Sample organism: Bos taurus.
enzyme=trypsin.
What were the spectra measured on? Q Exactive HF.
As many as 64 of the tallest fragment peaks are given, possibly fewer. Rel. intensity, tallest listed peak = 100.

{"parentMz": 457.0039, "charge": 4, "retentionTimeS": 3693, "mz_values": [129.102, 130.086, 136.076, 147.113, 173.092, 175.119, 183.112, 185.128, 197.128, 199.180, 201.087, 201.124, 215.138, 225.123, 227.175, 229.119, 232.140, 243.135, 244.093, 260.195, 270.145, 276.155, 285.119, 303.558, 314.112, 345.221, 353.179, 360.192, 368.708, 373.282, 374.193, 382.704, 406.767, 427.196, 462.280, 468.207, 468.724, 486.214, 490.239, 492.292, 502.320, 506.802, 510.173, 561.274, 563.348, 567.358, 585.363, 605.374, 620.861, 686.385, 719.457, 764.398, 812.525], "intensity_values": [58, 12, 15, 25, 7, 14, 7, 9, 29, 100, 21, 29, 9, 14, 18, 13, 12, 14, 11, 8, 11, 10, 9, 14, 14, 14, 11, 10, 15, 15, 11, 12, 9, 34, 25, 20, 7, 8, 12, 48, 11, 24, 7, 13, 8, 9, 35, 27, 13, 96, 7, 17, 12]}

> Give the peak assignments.
129.102 y1-H2O, 130.086 y1-NH3, 147.113 y1, 215.138 a2, 225.123 b2-H2O, 243.135 b2, 276.155 y2, 353.179 b3-H2O, 406.767 y7²⁺, 462.280 y8-H2O²⁺, 468.207 b4-H2O, 506.802 y9²⁺, 563.348 y10²⁺, 585.363 y5, 620.861 y11²⁺, 812.525 y7

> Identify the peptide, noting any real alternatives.
ELQDVDLAEVKPLVEK
Conf.: 99%
Other possibilities: none close

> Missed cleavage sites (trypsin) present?
Count: 0.

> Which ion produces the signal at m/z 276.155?
The ion at m/z 276.155 is y2, corresponding to the last 2 residues (EK), charge 1+.